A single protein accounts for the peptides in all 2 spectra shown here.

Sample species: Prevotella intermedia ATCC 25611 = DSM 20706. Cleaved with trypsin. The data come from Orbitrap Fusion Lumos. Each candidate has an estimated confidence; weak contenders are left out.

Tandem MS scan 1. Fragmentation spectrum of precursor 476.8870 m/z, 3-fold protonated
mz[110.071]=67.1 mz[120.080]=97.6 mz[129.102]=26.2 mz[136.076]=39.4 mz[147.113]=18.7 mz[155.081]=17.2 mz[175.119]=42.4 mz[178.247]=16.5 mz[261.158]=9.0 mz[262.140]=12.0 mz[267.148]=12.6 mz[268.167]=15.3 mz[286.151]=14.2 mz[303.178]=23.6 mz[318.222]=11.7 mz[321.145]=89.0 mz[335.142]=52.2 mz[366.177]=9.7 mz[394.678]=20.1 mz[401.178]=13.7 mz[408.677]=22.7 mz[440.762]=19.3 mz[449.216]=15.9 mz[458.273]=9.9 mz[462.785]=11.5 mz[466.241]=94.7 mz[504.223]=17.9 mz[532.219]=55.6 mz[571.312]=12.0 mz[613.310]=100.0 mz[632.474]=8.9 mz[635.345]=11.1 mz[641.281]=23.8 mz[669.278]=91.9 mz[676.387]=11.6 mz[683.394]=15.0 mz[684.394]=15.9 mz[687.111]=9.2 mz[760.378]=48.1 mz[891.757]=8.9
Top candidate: DREMHFFYGAR 0.99
Peak annotations: y1 = 175.119 | y3 = 303.178 | y4 = 466.241 | y5 = 613.310 | y6 = 760.378 | b3 = 401.178 | b4 = 532.219 | b5 = 669.278 | b5++ = 335.142 | b6++ = 408.677 | y3-NH3 = 286.151 | a4 = 504.223 | a5 = 641.281 | H immonium = 110.071 | F immonium = 120.080 | Y immonium = 136.076

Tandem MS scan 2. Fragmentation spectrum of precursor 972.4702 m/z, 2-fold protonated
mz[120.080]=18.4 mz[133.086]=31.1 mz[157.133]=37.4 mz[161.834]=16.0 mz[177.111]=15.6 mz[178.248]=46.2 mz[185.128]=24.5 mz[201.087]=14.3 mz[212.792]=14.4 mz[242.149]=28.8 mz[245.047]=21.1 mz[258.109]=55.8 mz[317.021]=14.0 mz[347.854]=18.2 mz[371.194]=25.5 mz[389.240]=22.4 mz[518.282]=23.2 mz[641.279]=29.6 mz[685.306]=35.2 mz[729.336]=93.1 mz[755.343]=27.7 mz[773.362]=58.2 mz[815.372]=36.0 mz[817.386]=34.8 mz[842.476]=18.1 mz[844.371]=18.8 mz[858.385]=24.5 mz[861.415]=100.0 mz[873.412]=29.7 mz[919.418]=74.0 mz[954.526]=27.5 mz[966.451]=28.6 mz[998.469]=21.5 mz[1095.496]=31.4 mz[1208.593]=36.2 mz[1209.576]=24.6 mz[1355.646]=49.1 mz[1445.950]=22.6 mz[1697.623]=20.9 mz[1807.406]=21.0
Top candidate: ALGEAFFLEDFWELEK 0.99
Peak annotations: y3 = 389.240 | y4 = 518.282 | y7 = 966.451 | y8 = 1095.496 | y9 = 1208.593 | y10 = 1355.646 | b2 = 185.128 | b3 = 242.149 | b4 = 371.194 | a2 = 157.133 | int(GEA) = 258.109 | F immonium = 120.080

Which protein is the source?
Na(+)-translocating NADH-quinone reductase subunit F (nqrF, A0A2A6EE71).

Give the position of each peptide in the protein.
DREMHFFYGAR (314-324), ALGEAFFLEDFWELEK (325-340).

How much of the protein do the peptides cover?
The peptides include 27 of the 422 residues of the protein (6%).